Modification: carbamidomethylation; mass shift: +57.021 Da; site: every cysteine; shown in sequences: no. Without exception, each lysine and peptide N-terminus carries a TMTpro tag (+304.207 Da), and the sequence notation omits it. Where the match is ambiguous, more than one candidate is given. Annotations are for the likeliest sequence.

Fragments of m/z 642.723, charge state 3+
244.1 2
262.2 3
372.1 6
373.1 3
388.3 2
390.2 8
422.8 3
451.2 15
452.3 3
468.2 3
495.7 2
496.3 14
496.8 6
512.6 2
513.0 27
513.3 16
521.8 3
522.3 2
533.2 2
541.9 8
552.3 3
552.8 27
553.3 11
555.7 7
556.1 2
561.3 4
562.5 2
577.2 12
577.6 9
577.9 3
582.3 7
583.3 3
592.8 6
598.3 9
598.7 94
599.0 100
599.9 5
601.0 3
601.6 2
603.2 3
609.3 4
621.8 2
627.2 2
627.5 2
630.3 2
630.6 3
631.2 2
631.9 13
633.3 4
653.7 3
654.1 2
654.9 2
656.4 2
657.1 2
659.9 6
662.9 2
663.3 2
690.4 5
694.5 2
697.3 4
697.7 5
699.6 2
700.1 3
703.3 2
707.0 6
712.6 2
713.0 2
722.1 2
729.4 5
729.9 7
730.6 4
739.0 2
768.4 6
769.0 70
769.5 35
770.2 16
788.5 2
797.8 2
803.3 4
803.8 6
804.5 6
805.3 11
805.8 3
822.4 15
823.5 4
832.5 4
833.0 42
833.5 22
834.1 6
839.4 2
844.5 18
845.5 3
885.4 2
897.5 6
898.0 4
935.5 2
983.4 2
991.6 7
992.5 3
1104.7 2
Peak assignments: [(599.0, "y7^2"), (769.0, "b8^2"), (833.0, "b9^2"), (552.8, "b7^2"), (844.5, "b5"), (822.4, "y4"), (496.3, "b6^2"), (805.3, "y4-NH3"), (390.2, "y3"), (991.6, "b6"), (729.4, "b4"), (823.5, "y4 M+1"), (992.5, "b6 M+1"), (845.5, "b5 M+1"), (262.2, "y2"), (1104.7, "b7"), (935.5, "y5")]
Top hit: VLLVDFLKQEN
ID confidence: 0.99
Calculated mass: 1925.1483 Da
Bonds covered: 6 of 10
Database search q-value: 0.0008
Termini: one end was not made by the enzyme
Residues the ladder does not order: V1-V4, E10-N11

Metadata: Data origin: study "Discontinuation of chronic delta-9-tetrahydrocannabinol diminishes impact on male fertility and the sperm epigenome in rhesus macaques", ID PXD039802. The sample comes from Macaca mulatta. Conditions of this sample: run type: fraction series; material: seminal fluid; mixed conditions: pre-THC, moderate THC, heavy THC and post-discontinuation samples plus pooled reference. The protease used was trypsin. The spectra were recorded on Orbitrap Fusion. Fragments were measured at unit resolution, so match them within 0.5 m/z.